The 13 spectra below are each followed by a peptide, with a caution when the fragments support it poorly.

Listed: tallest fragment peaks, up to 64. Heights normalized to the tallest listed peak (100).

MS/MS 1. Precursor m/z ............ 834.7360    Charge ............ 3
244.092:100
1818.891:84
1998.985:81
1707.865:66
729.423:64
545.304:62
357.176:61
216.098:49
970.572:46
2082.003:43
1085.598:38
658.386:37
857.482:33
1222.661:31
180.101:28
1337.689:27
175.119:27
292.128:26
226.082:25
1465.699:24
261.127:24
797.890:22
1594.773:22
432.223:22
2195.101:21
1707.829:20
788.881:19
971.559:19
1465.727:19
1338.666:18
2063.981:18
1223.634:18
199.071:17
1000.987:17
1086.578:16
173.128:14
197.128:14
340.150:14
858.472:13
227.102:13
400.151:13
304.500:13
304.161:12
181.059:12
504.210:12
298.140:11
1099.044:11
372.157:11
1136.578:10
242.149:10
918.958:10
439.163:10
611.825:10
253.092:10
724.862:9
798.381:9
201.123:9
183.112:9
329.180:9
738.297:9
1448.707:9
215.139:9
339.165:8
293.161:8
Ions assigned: {"y1": 175.119, "a2": 216.098, "b2-18": 226.082, "int QL": 242.149, "b2": 244.092, "int DH": 253.092, "int LM[+15.9949]": 261.127, "int YQ": 292.128, "y2": 304.161, "a3": 329.180, "b3-18": 339.165, "b3-17": 340.150, "b3": 357.176, "y3": 432.223, "int M[+15.9949]YQ": 439.163, "b4": 504.210, "y4": 545.304, "y10^2": 611.825, "y5": 658.386, "y12-17^2": 724.862, "y6": 729.423, "y13-18^2": 788.881, "y13^2": 797.890, "y7": 857.482, "y8": 970.572, "y9": 1085.598, "y10": 1222.661, "y11": 1337.689, "y12-17": 1448.707, "y12": 1465.727, "y13": 1594.773, "y14": 1707.865, "y15-17": 1818.891, "y16": 1998.985, "y18-64": 2195.101}
Candidate: NELM[+15.9949]YQLEQDHDLQAILQER - firm, 99%
Protein match: ATP-dependent RNA helicase A (DHX9, Q08211); Precursor neutral mass: 2501.186 Da; Order not fixed by the main ion series: N1-E2, Y5-Q6

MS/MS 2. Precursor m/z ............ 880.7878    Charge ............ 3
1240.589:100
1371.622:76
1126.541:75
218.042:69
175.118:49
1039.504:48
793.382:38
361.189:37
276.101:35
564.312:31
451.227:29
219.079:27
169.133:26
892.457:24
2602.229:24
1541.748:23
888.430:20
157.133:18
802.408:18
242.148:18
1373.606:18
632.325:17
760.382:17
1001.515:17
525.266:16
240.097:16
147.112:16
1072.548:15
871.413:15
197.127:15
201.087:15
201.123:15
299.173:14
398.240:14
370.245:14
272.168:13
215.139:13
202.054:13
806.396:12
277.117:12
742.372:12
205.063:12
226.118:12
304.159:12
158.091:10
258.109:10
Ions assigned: {"y1": 147.112, "a2": 157.133, "b3": 299.173, "a4": 370.245, "b4": 398.240, "int PVAEQ": 525.266, "y6": 632.325, "y7-18": 742.372, "y7": 760.382, "b7": 802.408, "y8-17": 871.413, "y8": 888.430, "y9": 1001.515, "y19-18^2": 1039.504, "y10": 1072.548}
Candidate: LANVFEQPVAEQIEAIQQAEDGLK - good, 90%
Protein match: Nesprin-1 (SYNE1, Q8NF91); Precursor neutral mass: 2639.342 Da; Order not fixed by the main ion series: L1-N3, F5-Q7, P8-E14, A19-L23

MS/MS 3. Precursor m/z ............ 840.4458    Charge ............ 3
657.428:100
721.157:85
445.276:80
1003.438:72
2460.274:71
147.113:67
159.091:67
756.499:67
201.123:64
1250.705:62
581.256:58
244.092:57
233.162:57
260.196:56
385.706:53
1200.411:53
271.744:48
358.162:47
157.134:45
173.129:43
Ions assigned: {"y1": 147.113, "immonium W": 159.091, "int SL-28": 173.129, "int SL": 201.123, "int NE": 244.092, "y2": 260.196, "int EDI": 358.162, "y4": 445.276, "y6": 657.428, "y7": 756.499}
Candidate: KEDIAMWEVNEAFSLVVLANIK - good, 90%
Protein match: Acetyl-CoA acetyltransferase, mitochondrial (ACAT1, P24752); Precursor neutral mass: 2518.316 Da; Order not fixed by the main ion series: K1-L15, V17-L18, A19-N20

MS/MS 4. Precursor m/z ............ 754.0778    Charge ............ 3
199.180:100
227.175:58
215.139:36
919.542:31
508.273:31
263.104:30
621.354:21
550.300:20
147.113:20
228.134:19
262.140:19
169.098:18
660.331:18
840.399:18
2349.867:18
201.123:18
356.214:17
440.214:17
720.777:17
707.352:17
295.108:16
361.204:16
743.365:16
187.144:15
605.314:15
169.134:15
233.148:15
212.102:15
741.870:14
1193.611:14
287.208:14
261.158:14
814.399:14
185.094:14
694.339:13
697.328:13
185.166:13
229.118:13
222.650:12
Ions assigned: {"y1": 147.113, "a2": 199.180, "b2": 227.175, "y2": 262.140, "b3": 356.214, "y3": 361.204, "y4": 508.273, "y5": 621.354, "y11": 1193.611}
Candidate: LLELLGHYQESGSVIIFVDK - good, 90%
Protein match: Probable ATP-dependent RNA helicase DDX46 (DDX46, Q7L014); Precursor neutral mass: 2259.212 Da; Order not fixed by the main ion series: L4-Q9, E10-I15

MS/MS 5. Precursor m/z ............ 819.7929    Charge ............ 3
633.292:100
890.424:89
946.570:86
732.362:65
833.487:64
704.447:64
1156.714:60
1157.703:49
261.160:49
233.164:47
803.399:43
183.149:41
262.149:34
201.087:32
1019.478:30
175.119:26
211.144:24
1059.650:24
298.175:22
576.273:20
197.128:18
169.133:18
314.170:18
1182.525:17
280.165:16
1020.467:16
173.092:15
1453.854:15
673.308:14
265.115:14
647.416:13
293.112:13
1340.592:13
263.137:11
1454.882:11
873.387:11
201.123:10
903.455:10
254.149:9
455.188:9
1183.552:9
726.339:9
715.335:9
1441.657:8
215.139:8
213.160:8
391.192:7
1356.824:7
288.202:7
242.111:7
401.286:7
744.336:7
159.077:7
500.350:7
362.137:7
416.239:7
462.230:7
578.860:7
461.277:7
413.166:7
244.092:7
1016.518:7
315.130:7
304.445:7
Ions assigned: {"a2": 173.092, "y1": 175.119, "b2": 201.087, "int PVT-18": 280.165, "y2": 288.202, "int PVT": 298.175, "b3": 314.170, "y3": 401.286, "y4": 500.350, "y10^2": 578.860, "y5": 647.416, "y6": 704.447, "b7-18": 726.339, "b7": 744.336, "y7": 833.487, "b8-18": 873.387, "y8": 946.570, "y9": 1059.650, "y10": 1156.714, "y12": 1356.824, "y13": 1453.854}
Candidate: AELATEEFLPVTPILEGFVILR - firm, 99%
Protein match: 26S proteasome non-ATPase regulatory subunit 2 (PSMD2, Q13200); Precursor neutral mass: 2456.357 Da; Order not fixed by the main ion series: A1-E2, A4-E7, F8-L9, V11-T12

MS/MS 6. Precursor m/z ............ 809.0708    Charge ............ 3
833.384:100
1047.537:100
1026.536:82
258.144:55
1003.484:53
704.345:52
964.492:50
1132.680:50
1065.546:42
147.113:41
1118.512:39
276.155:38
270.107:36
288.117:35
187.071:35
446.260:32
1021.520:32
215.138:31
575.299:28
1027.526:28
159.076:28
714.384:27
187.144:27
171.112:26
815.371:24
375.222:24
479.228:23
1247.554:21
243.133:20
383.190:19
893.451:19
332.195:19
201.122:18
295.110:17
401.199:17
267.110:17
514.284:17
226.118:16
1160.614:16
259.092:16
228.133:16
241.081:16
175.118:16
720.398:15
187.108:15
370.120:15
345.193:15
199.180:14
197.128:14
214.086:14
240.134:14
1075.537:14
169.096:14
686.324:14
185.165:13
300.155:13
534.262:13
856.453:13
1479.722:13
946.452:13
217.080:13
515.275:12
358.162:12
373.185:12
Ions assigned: {"y1": 147.113, "a2": 159.076, "int GL": 171.112, "b2": 187.071, "int TL-28": 187.144, "int TL-18": 197.128, "int TL": 215.138, "int EE-18": 241.081, "int LE": 243.133, "y2-18": 258.144, "int EE": 259.092, "int HE": 267.110, "b3-18": 270.107, "y2": 276.155, "b3": 288.117, "int GLE": 300.155, "y3": 375.222, "b4-18": 383.190, "b4": 401.199, "y4": 446.260, "b5": 514.284, "y5": 575.299, "y6-18": 686.324, "y6": 704.345, "y7-18": 815.371, "y7": 833.384, "y8": 946.452, "b9": 964.492, "y9": 1003.484, "b10-18": 1047.537, "b10": 1065.546, "b20^2": 1075.537, "y10": 1118.512, "b11-18": 1160.614, "y11": 1247.554, "b14": 1479.722}
Candidate: DATLLIHEATLEDGLEEEAVEK - firm, 99%
Protein match: Zinc phosphodiesterase ELAC protein 2 (ELAC2, Q9BQ52); Precursor neutral mass: 2424.191 Da; Order not fixed by the main ion series: D1-A2, I6-A9

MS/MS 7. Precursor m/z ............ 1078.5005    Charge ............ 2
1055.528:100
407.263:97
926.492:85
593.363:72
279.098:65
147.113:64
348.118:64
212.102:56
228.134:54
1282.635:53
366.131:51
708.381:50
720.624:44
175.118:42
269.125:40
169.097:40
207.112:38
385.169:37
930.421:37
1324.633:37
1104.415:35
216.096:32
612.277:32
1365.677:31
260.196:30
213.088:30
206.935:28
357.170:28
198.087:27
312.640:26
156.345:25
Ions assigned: {"y1": 147.113, "y2": 260.196, "b3": 269.125, "y3": 407.263, "y5": 593.363, "y6": 708.381, "y8": 926.492, "y9": 1055.528}
Candidate: NGPNTENM[+15.9949]NLEAFDSVFIK - good, 90%
Protein match: Protein TASOR 2 (TASOR2, Q5VWN6); Precursor neutral mass: 2154.986 Da; Order not fixed by the main ion series: N1-P3, N4-L10, A12-F13, S15-V16

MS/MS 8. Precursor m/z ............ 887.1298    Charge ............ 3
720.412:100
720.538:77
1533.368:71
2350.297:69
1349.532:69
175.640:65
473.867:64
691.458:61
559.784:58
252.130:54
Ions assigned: {"y10^2": 559.784}
Candidate: TVSSQKPPTLKATSDEEDSVLSIAR - tentative, 60%; something else - tentative, 40%
Precursor neutral mass: 2658.368 Da

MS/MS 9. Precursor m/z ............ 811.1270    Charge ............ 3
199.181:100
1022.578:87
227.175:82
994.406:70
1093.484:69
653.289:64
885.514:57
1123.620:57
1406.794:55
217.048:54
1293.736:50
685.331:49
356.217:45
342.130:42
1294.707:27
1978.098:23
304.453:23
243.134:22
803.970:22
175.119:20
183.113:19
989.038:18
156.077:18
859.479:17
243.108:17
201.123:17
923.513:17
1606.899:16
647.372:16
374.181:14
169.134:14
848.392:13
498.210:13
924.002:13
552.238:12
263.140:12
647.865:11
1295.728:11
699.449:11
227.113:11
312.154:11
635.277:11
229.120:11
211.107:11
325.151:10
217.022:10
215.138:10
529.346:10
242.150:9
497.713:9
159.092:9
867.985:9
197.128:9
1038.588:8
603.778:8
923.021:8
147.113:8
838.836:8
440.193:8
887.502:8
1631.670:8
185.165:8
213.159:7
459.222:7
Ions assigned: {"y1": 175.119, "int SL-18": 183.113, "int LT-18": 197.128, "a2": 199.181, "int SL": 201.123, "int EV-18": 211.107, "int LT": 215.138, "b2": 227.175, "int EV": 229.120, "int QL": 242.150, "int NQ": 243.108, "int LE": 243.134, "b3": 356.217, "y4": 529.346, "y12^2": 647.372, "y6": 699.449, "y15^2": 803.970, "y16-17^2": 859.479, "y16^2": 867.985, "y8": 885.514, "y17-18^2": 923.021, "y17-17^2": 923.513, "y18^2": 989.038, "y9": 1022.578, "y19^2": 1038.588, "y10": 1123.620, "y12": 1293.736, "y13": 1406.794, "y15": 1606.899}
Candidate: LLEVNQQSLLGLTHGEAVQLLR - firm, 99%
Protein match: Protein scribble homolog (SCRIB, Q14160); Precursor neutral mass: 2430.359 Da; Order not fixed by the main ion series: N5-Q6, S8-L9, G11-L12, G15-E16, A17-V18, Q19-L21

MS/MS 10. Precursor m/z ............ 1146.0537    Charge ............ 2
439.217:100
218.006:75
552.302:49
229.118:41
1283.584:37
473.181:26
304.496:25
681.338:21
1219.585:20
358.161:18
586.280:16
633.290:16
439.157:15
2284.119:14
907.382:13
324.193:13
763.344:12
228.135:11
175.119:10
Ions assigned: {"int LD": 229.118, "b3": 324.193, "int DLE": 358.161, "b4": 439.217, "b5": 552.302, "y11-18^2": 633.290, "b6": 681.338, "y6": 763.344, "y11-64": 1219.585, "y11": 1283.584}
Candidate: [-17.0265]-QVLDLEDLVFTQGSHFM[+15.9949]ANK - good, 90%
Protein match: U5 small nuclear ribonucleoprotein 200 kDa helicase (SNRNP200, O75643); Precursor neutral mass: 2290.093 Da; Order not fixed by the main ion series: Q1-L3, D7-V9, F10-S14, H15-K20

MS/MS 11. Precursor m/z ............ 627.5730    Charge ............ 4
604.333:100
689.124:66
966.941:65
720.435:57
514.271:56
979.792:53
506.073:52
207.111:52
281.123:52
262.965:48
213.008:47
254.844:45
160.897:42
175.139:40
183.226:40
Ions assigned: {"y10^2": 604.333, "b15^2": 966.941}
Candidate: LEM[+15.9949]KPKYPHC[+57.0215]EEKM[+15.9949]VIITTK - tentative, 60%; something else - tentative, 40%
Precursor neutral mass: 2506.263 Da

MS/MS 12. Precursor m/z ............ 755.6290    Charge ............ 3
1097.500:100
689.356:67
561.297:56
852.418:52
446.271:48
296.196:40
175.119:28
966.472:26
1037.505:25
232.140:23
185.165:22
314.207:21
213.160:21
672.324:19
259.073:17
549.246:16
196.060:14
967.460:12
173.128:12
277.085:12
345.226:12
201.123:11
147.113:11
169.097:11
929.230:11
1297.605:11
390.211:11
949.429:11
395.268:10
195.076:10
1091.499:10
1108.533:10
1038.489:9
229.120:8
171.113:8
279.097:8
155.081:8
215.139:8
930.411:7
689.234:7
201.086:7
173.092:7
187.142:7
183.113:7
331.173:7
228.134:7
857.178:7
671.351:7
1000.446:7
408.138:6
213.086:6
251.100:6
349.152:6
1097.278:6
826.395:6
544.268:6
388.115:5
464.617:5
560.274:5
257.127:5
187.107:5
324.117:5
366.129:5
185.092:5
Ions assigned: {"y1": 175.119, "y8^2": 549.246, "y7": 1000.446, "y8": 1097.500}
Candidate: C[+57.0215]C[+57.0215]EDGM[+15.9949]RENPM[+15.9949]RFSC[+57.0215]QR - good, 90%
Protein match: Complement C3 (C3, P01024); Precursor neutral mass: 2263.865 Da; Order not fixed by the main ion series: C1-N9, M11-Q16

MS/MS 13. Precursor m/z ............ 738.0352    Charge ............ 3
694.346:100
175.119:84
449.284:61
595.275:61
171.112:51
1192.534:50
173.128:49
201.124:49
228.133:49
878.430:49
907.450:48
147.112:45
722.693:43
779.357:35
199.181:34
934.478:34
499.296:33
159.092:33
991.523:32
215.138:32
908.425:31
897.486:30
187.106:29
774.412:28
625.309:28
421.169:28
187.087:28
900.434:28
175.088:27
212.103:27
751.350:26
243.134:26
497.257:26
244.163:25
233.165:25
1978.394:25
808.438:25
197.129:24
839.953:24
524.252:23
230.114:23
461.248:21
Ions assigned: {"y1": 175.119, "int ASFD": 421.169, "b4": 449.284, "y4": 524.252, "y5": 595.275, "y6": 694.346, "b14-17^2": 751.350, "y8": 907.450, "b11": 1192.534}
Candidate: HVVLPVDDDSDLNVVASFDR - good, 90%
Protein match: Retinoblastoma-binding protein 5 (RBBP5, Q15291); Precursor neutral mass: 2211.084 Da; Order not fixed by the main ion series: H1-L4, P5-D11, N13-V14, S17-D19

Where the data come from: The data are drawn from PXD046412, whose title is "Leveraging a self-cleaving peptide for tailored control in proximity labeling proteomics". In terms of species, the sample is from Homo sapiens. The protein sample was treated with trypsin for digestion. The mass spectrometer used for acquisition was Q Exactive HF. Fragment m/z values are singly charged equivalents where a charge could be assigned, and as recorded otherwise.